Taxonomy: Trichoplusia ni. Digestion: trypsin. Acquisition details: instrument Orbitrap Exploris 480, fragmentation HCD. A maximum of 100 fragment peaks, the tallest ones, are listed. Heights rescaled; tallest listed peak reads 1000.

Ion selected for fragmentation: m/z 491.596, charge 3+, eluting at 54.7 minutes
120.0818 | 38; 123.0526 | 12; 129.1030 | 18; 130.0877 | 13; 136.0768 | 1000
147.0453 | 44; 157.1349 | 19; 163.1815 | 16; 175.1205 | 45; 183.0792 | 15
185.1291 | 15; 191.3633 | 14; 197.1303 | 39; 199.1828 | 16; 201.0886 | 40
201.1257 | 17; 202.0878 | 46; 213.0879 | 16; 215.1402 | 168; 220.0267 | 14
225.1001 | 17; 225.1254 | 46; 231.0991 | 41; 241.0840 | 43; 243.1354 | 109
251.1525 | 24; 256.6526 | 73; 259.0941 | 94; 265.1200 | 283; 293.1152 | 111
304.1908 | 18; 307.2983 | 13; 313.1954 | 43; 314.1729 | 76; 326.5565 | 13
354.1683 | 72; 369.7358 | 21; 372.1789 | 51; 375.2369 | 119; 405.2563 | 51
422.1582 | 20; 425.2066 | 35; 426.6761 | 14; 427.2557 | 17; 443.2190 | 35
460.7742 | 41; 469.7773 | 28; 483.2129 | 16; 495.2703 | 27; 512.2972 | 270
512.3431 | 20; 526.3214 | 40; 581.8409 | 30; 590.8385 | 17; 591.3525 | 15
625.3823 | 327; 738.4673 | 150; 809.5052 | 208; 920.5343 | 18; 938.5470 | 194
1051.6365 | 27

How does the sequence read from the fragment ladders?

The neutral mass is 1471.766 Da for the 3+ precursor at m/z 491.596.

y series read C-terminus first; origin at water plus a proton (19.018):
y1 175.1205: +156.1027 = R
y3 375.2369: +200.1164 = a mass that would fit L/I + S, or T + V
y4 512.2972: +137.0603 = H
y5 625.3823: +113.0851 = L/I
y6 738.4673: +113.0850 = L/I
y7 809.5052: +71.0379 = A
y8 938.5470: +129.0418 = E
y9 1051.6365: +113.0895 = L/I
MH+ minus the last y ion: 421.14 = unidentified residues

Starting from a proton (1.007), the b series reads from the N-terminus:
b2 293.1152: +292.1079 = a mass that would fit E + Y
b3 422.1582: +129.0430 = E

Sequence with mass gaps: (292.1079 Da)ELEALLH(200.1164 Da)R. Read L as L or I.

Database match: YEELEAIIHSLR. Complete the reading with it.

292.1079 Da is YE, whose residues add up to 292.106.
200.1164 Da is SL, whose residues add up to 200.116.
Total: 1471.767 Da calculated, 1471.766 Da from the precursor.

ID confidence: secure
What each peak is: 175.1205 [y1], 375.2369 [y3], 512.2972 [y4], 256.6526 [y4++], 625.3823 [y5], 313.1954 [y5++], 738.4673 [y6], 369.7358 [y6++], 809.5052 [y7], 405.2563 [y7++], 938.5470 [y8], 469.7773 [y8++], 1051.6365 [y9], 526.3214 [y9++], 590.8385 [y10++], 293.1152 [b2], 422.1582 [b3], 495.2703 [y4-NH3], 304.1908 [y5-H2O++], 920.5343 [y8-H2O], 460.7742 [y8-H2O++], 581.8409 [y10-H2O++], 265.1200 [a2], 157.1349 [internal AI-CO], 183.0792 [internal EA-H2O], 185.1291 [internal AI], 201.0886 [internal EA], 201.1257 [internal SL], 215.1402 [internal EL-CO], 225.1001 [internal HS], 225.1254 [internal EL-H2O], 231.0991 [internal EE-CO], 241.0840 [internal EE-H2O], 243.1354 [internal EL], 251.1525 [internal IH], 259.0941 [internal EE], 314.1729 [internal LEA], 354.1683 [internal EEL-H2O], 372.1789 [internal EEL], 427.2557 [internal LEAI], 443.2190 [internal ELEA], 136.0768 [imm. Y]